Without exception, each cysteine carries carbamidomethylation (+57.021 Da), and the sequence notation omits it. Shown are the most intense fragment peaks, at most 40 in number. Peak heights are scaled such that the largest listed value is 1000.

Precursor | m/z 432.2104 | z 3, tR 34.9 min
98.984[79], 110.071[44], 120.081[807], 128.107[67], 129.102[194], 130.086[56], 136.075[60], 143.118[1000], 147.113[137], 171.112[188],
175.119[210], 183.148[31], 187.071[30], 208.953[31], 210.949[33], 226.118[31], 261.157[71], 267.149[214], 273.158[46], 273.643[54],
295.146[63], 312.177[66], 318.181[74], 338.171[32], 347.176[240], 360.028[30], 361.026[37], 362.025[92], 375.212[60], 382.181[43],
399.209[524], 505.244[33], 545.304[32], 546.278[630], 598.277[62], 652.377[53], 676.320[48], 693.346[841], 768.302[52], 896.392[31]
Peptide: VGELKDDDFEK
Match confidence: 99%
PTMs: none | Error: +0.4 ppm | Explained intensity: 21% | Bonds covered: 5 of 10 | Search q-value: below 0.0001 | Organism: Mus musculus | Order not fixed by the main ion series: G2-E3, D6-E10
Fragment annotation:
98.984[79] ?, 110.071[44] ?, 120.081[807] imm F, 128.107[67] ?, 129.102[194] a2+, 130.086[56] y1-NH3+, 136.075[60] ?, 143.118[1000] ?, 147.113[137] y1+, 171.112[188] ?,
175.119[210] ?, 183.148[31] ?, 187.071[30] ?, 208.953[31] ?, 210.949[33] ?, 226.118[31] ?, 261.157[71] ?, 267.149[214] ?, 273.158[46] ?, 273.643[54] ?,
295.146[63] ?, 312.177[66] ?, 318.181[74] ?, 338.171[32] ?, 347.176[240] ?, 360.028[30] ?, 361.026[37] ?, 362.025[92] ?, 375.212[60] ?, 382.181[43] ?,
399.209[524] ?, 505.244[33] y8++, 545.304[32] ?, 546.278[630] ?, 598.277[62] y10++, 652.377[53] ?, 676.320[48] ?, 693.346[841] ?, 768.302[52] y6+, 896.392[31] y7+

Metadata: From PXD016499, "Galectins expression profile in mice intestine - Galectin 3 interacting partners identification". Derived from Mus musculus. Sample details: strain: C57BL/6; material: jejunum enterocytes. Proteins were digested with trypsin. The experiment used HCD for fragmentation.